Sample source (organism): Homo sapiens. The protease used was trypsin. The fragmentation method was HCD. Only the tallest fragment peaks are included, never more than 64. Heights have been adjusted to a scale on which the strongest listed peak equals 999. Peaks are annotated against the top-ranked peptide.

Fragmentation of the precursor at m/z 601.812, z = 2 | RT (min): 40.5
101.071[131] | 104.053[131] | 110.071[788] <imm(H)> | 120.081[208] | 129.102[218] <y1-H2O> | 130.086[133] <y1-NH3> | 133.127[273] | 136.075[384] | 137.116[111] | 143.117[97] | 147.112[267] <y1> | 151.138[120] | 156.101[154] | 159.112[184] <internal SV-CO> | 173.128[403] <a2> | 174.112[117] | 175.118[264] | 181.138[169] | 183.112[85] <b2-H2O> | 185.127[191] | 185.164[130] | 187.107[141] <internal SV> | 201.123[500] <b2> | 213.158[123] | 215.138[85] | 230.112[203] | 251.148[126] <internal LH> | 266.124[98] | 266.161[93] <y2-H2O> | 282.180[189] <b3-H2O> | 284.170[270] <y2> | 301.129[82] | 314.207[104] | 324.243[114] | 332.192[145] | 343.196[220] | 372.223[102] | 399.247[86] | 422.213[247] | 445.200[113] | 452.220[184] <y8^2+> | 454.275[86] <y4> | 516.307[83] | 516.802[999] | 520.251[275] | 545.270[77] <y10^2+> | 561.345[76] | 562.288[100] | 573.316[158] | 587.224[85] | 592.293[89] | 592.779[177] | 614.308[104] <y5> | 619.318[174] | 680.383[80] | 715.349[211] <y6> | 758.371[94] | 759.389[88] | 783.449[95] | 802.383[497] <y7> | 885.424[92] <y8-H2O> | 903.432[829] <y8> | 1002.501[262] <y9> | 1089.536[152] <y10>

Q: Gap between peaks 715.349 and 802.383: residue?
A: Here the gap is 87.034, a match for serine (S) with its residue mass of 87.032.

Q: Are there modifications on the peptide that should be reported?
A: Yes, it bears carbamidomethylation on C7.

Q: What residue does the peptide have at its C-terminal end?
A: Lysine, i.e. K.

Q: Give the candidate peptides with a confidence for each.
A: LSVTSTC(cam)GLHK - very high, 99%

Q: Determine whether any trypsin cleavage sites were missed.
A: None were missed.

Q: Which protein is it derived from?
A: Laminin subunit beta-1 (LAMB1, P07942), residues 50 to 60.